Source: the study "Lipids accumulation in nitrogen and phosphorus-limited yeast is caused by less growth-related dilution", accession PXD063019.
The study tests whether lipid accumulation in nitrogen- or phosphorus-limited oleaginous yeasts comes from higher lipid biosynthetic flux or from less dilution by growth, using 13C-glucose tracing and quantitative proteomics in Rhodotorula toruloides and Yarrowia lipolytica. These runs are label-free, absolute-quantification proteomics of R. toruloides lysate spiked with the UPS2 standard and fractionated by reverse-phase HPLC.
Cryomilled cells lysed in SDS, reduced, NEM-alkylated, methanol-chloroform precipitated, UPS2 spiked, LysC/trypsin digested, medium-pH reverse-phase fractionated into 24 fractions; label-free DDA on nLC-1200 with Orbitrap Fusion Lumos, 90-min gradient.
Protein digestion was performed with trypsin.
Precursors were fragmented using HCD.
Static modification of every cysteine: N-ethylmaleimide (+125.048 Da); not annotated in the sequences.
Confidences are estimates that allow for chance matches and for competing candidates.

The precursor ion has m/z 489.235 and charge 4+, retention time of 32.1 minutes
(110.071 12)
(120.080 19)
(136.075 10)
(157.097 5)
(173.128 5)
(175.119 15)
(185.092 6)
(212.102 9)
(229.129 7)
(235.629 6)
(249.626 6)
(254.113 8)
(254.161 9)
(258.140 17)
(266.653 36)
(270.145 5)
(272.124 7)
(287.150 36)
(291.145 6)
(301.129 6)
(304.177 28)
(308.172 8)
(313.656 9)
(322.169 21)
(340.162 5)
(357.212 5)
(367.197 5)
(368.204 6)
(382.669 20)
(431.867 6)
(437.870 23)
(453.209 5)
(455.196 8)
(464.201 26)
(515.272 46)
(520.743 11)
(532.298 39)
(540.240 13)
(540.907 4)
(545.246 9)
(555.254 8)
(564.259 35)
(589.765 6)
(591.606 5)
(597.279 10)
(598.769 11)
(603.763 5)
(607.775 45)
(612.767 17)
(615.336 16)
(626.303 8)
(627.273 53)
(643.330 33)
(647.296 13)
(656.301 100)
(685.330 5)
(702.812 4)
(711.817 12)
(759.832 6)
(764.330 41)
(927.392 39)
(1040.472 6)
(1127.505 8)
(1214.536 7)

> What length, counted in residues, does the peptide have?
Residues: 16.

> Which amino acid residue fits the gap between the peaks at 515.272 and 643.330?
It works out to 128.058, which fits glutamine (Q) (residue mass 128.059).

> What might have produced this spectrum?
1) FRPNQPSSIYHSSYDR: 0.99

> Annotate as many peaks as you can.
  175.119 y1
  453.209 y3
  540.240 y4
  627.273 y5
  764.330 y6
  382.669 y6^2
  927.392 y7
  464.201 y7^2
  1040.472 y8
  520.743 y8^2
  1127.505 y9
  564.259 y9^2
  1214.536 y10
  607.775 y10^2
  656.301 y11^2
  437.870 y11^3
  304.177 b2
  515.272 b4
  258.140 b4^2
  643.330 b5
  322.169 b5^2
  455.196 y7-18^2
  555.254 y9-18^2
  598.769 y10-18^2
  647.296 y11-18^2
  711.817 y12-17^2
  287.150 b2-17
  249.626 b4-17^2
  626.303 b5-17
  313.656 b5-17^2
  615.336 a5
  157.097 internal PS-28
  185.092 internal PS
  212.102 internal PN
  254.113 internal PSS-18
  254.161 internal RP
  272.124 internal PSS
  301.129 internal YH
  340.162 internal PNQ
  368.204 internal RPN
  685.330 internal PSSIYH
  110.071 H immonium
  120.080 F immonium
  136.075 Y immonium